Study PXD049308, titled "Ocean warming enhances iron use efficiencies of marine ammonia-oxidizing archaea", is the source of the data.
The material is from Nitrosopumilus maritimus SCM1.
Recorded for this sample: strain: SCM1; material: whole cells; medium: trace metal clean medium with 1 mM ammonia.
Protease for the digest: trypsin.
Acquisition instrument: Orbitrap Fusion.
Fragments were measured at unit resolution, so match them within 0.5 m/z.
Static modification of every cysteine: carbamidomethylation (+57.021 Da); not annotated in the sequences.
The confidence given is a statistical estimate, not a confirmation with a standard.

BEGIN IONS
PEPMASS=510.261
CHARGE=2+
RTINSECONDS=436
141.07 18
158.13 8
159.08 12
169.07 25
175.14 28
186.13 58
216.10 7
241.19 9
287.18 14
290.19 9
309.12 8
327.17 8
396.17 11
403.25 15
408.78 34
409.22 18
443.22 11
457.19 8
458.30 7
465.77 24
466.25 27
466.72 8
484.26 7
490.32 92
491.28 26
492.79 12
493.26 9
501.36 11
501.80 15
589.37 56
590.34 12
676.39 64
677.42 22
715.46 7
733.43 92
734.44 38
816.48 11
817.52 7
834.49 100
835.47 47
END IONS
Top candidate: ANTGSVSLDR (very strong)
Chemical formula: C40H70N14O17; Calculated monoisotopic mass: 1018.5043 Da; Bonds covered: 8 of 9; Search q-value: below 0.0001; Organism: Nitrosopumilus maritimus; Order not fixed by the main ion series: A1-N2
Peak labels: [(834.49, "y(8)"), (733.43, "y(7)"), (490.32, "y(4)"), (676.39, "y(6)"), (186.13, "b(2)"), (589.37, "y(5)"), (835.47, "y(8) M+1"), (734.44, "y(7) M+1"), (175.14, "y(1)"), (491.28, "y(4) M+1"), (169.07, "b(2)-NH3"), (465.77, "y(9)-H2O++"), (677.42, "y(6) M+1"), (403.25, "y(3)"), (287.18, "b(3)"), (590.34, "y(5) M+1"), (816.48, "y(8)-H2O"), (501.36, "p-H2O++"), (290.19, "y(2)"), (158.13, "a(2) or y(1)-NH3"), (327.17, "b(4)-NH3"), (715.46, "y(7)-H2O")]